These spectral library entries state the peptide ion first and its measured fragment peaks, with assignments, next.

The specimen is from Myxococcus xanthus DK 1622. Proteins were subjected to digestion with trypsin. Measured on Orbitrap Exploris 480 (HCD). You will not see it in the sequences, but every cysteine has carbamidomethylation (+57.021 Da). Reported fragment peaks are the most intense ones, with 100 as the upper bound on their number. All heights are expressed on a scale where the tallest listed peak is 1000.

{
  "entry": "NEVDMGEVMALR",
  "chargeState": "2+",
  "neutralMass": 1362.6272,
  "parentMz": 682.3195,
  "x": [256.0937,260.1064,262.1515,272.1716,276.1663,281.1164,282.1090,284.1241,288.2034,298.1400,304.0969,307.1042,308.1244,325.1504,326.1342,343.1137,343.1620,344.1569,353.1070,354.1284,359.2394,363.1995,371.1198,381.1763,386.2129,389.1305,432.1545,441.1622,442.1966,448.2307,458.1878,460.2020,462.2245,470.1884,473.2545,478.2290,486.1992,488.2021,490.2806,496.2065,513.2266,521.7794,529.1935,531.2228,532.2067,549.2781,553.2241,571.2335,588.2774,589.2499,589.3527,607.2685,618.2966,633.3239,662.3629,664.3229,666.3127,672.8427,673.3294,675.3787,684.3201,689.3201,718.3922,719.3842,720.3541,746.4042,747.4040,757.4079,775.4191,788.3884,804.3919,833.4395,859.4813,860.4839,876.4943,887.4625,889.4471,902.4476,903.4783,906.4534,932.5036,958.4919,972.4424,975.5582,990.5249,991.5259,1003.4811,1004.4634,1021.4811,1031.4618,1032.5165,1043.5251,1060.5565,1085.5306,1090.5850,1102.5513,1120.5504,1145.6124,1177.6223,1259.5780],
  "I": [21,20,43,14,26,14,17,26,37,35,33,14,26,26,67,13,256,28,14,28,62,22,107,15,22,48,41,41,38,50,119,46,15,27,14,14,14,23,105,15,16,19,31,14,18,137,70,67,52,18,157,46,14,24,214,31,20,17,24,28,22,104,97,26,70,18,29,16,650,87,15,128,22,24,377,34,18,18,22,375,71,19,41,47,17,33,29,17,1000,17,22,15,29,15,39,29,593,27,24,78],
  "ion": ["","","","","","","","","y_2+","","internal-DMG","","","b_3-H2O+","b_3-NH3+","","b_3+","","","","y_3+","","","","","","","b_4-NH3+","","","b_4+","","","","y_4-NH3+","","","","y_4+","","","","","","","","","","","","y_5+","","","","","","","","","","","","y_6+","","","","","y_7-H2O+","y_7+","","","","","","","","","","","y_8+","","","","","","","","y_9-NH3+","y_9+","","","","","","","","y_10+","","",""]
}
Match confidence: 99%

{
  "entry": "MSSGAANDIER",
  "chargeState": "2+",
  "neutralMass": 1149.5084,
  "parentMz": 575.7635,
  "x": [258.1444,275.2123,276.1558,277.1534,288.1015,300.1531,304.1624,314.1712,314.6504,315.1667,333.1767,337.1874,339.1730,353.1695,363.1705,387.7194,409.7129,417.2437,419.1014,423.2117,428.2252,438.2216,446.2622,457.7226,468.2549,494.2734,510.7664,532.2733,542.2679,543.2627,546.2703,553.2953,558.2662,566.2860,566.7888,567.2849,605.3057,609.3211,623.3297,624.3341,646.3157,677.3375,688.3107,705.3327,717.3552,723.3704,773.3908,774.4124,788.3919,790.4213,801.3822,818.4149,822.4244,838.4258,845.4197,847.4527,858.4227,875.4368,915.4609,923.4352,932.4422,934.4341,942.5014,976.4805,987.4462,994.4830,1004.4811,1019.4781,1021.5121,1022.4993,1023.4865,1091.5352],
  "I": [258,31,204,33,33,53,53,101,42,46,893,38,47,114,33,41,68,59,34,41,147,72,223,91,38,33,44,84,416,83,70,36,71,85,411,752,43,68,56,92,236,236,59,815,316,75,47,64,131,420,41,791,38,69,255,79,41,726,48,52,398,48,43,309,57,81,1000,257,67,165,46,81],
  "ion": ["","","","","b_3-H2O+","","y_2+","","","","","","","","","","","y_3+","","y_8++","","","","y_9-H2O++","","","","y_4+","","","","","","","","","","","","","y_5+","","","","y_6+","","","","y_7+","","","","","","y_8+","","","","","","y_9+","","","","","","","y_10+","","","",""]
}
Match confidence: 99%

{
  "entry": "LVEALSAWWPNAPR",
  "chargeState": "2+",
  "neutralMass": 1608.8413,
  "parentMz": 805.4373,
  "x": [261.1562,262.1414,272.1699,286.1398,304.0959,314.1707,342.2021,389.1878,393.2510,399.2257,413.2385,417.1842,482.2641,491.2488,504.2679,505.2401,522.2520,554.3035,589.2683,598.7958,599.2963,600.3502,617.2585,619.2947,656.3279,660.3672,684.3937,692.3864,704.8640,732.3783,740.3859,764.3994,836.4691,843.4436,846.3936,847.3978,848.9397,870.4811,879.4424,905.4816,926.4645,980.5208,981.0396,992.5299,997.5046,1043.5032,1076.5382,1077.0249,1083.6108,1084.5355,1085.5253,1093.5663,1100.5222,1102.6285,1103.6344,1105.6196,1106.6389,1162.6542,1163.6285,1196.5791,1197.5892,1215.6984,1231.6945,1253.6888,1268.6527,1277.6692,1279.6606,1391.7700,1397.7167,1408.7213,1409.7059],
  "I": [77,108,132,99,157,78,220,159,74,157,189,113,148,78,157,96,99,708,122,217,296,108,95,294,131,106,97,217,254,219,622,120,129,97,93,108,144,167,830,166,719,164,91,1000,369,98,126,104,209,878,485,231,135,133,146,225,92,136,142,387,893,129,97,134,214,677,173,110,255,288,220],
  "ion": ["","","y_2+","","","internal-EAL","b_3+","","","","b_4+","","","","","","","y_5+","","","","","","","","","b_7+","","","","y_6+","","","","","","","b_8+","","","y_7+","","","","y_8+","","","","","y_9+","","","","","","","","","","","","","","","y_11+","","","","y_12+","",""]
}
Match confidence: 90%

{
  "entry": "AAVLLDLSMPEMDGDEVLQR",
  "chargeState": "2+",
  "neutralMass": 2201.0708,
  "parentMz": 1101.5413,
  "x": [256.1673,284.1976,303.1779,310.2139,311.1749,327.2410,329.1832,342.2036,343.1458,355.2340,369.2505,371.1968,397.2784,411.2229,416.2636,423.2992,424.2563,440.3266,441.2741,442.2051,443.2144,452.2487,468.3195,470.2655,481.2128,484.2788,512.3114,515.3315,537.3410,542.2546,555.2881,556.3000,557.2919,565.3390,583.3461,583.4548,597.3660,621.3738,622.3650,625.3901,644.3736,652.3696,668.4001,670.3799,678.4243,684.3719,696.4282,716.3794,765.4468,783.4530,784.4448,801.4164,816.4211,846.3569,874.3810,896.4933,914.5060,931.4568,1062.4941,1191.5298,1270.5909,1288.5835,1419.6292,1488.6835,1506.6528,1619.7490,1718.7751,1734.7850,1736.7385,1847.8718,1849.9305],
  "I": [21,25,29,23,12,44,12,42,20,154,29,19,12,10,46,29,21,18,38,50,12,13,64,42,11,14,19,21,32,14,63,13,14,33,152,18,31,13,11,23,68,77,36,45,11,14,54,13,84,85,29,14,136,13,11,30,18,45,52,24,28,1000,192,15,330,82,18,148,58,65,20],
  "ion": ["","internal-AVL","y_2+","","","a_4+","","internal-LLD","","b_4+","","","","","y_3+","","","a_5+","internal-VLLD","","","","b_5+","internal-EVLQ","","","","y_4+","","","","","","b_6-H2O+","b_6+","","","","","","y_5+","","","","b_7-H2O+","","b_7+","","b_8-H2O+","b_8+","","","y_7+","","","b_9-H2O+","b_9+","y_8+","y_9+","y_10+","y_11-H2O+","y_11+","y_12+","","y_13+","y_14+","","y_15+","","y_16+",""]
}
Match confidence: 99%

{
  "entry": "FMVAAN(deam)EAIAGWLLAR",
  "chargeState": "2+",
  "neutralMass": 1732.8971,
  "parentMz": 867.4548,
  "x": [251.1210,279.1160,280.1243,290.1510,302.1539,359.2419,378.1821,387.1493,421.1902,449.2198,472.3261,475.2332,715.4214,786.4605,801.9038,839.4768,899.5546,970.5901,1002.6298,1099.6230,1111.0680,1214.6567,1285.6932,1338.7775,1356.7273,1455.7955],
  "I": [536,558,60,110,75,73,263,88,97,138,71,83,142,425,63,140,185,463,67,202,63,1000,660,55,525,218],
  "ion": ["a_2+","b_2+","","","internal-MVA","y_3+","b_3+","internal-AAN(deam)E","","b_4+","y_4+","","y_6+","y_7+","","","y_8+","y_9+","","y_10+","","y_11+","y_12+","","y_13+","y_14+"]
}
Match confidence: 99%